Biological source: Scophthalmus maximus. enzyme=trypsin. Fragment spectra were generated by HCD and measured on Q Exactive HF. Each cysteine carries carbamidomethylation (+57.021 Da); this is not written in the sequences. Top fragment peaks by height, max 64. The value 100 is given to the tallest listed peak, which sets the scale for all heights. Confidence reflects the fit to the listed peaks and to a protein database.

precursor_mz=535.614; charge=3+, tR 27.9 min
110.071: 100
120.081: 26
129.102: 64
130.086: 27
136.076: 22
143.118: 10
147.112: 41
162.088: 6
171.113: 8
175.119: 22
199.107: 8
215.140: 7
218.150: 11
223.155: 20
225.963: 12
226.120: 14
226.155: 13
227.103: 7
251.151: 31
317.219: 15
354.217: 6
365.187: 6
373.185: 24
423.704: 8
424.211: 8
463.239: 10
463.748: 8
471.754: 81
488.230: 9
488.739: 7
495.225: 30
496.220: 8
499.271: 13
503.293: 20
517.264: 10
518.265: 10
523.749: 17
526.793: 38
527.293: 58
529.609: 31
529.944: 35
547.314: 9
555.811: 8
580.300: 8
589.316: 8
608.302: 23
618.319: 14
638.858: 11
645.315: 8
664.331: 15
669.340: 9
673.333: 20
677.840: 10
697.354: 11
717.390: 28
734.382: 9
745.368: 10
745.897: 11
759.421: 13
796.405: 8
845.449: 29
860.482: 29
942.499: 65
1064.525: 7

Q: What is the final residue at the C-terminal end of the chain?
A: K = lysine.

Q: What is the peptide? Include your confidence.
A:
  HLEDLHTEALEGLK - 99%

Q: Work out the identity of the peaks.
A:
immonium H: 110.071
y(1)-H2O: 129.102
y(1): 147.112
precursor-NH3^3+: 529.944
precursor-H2O^3+: 529.609
b(2): 251.151
b(4): 495.225
y(8): 860.482
y(1)-NH3: 130.086
b(6)^2+: 373.185
b(5): 608.302
a(2): 223.155
b(12)^2+: 673.333
b(9)^2+: 523.749
y(3): 317.219
y(9)^2+: 499.271
y(7): 759.421
internal-GL-CO: 143.118
b(6): 745.368
y(12)^2+: 677.840
y(12)-NH3^2+: 669.340
b(8)^2+: 488.230
y(13)^2+: 734.382
b(7)^2+: 423.704
b(10)^2+: 580.300
internal-GL: 171.113
y(10)^2+: 555.811